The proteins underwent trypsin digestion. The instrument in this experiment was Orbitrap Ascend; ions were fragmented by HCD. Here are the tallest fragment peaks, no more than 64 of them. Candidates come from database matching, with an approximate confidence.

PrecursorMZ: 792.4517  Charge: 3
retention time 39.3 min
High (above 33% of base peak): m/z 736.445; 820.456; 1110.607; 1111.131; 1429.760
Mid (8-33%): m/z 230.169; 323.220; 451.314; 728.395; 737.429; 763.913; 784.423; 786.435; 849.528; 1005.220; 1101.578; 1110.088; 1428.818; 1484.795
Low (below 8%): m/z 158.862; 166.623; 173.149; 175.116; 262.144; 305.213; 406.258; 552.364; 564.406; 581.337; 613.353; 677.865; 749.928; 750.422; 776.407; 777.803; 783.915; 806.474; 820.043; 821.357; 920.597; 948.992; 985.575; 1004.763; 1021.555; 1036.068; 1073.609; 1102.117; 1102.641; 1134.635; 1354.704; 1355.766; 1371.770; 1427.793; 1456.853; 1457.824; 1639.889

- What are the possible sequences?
  [+304.2071]-TGNSEK[+304.2071]ETALPSTK[+304.2071] - near certain, 99%

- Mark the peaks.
  y1 (451.314); y2 (552.364); y4 (736.445); y5 (849.528); b1 (406.258); b6++ (613.353); b7++ (677.865); b8++ (728.395); b9++ (763.913); b10 (1639.889); b10++ (820.456); prec-H2O+++ (786.435); tag ion (305.213)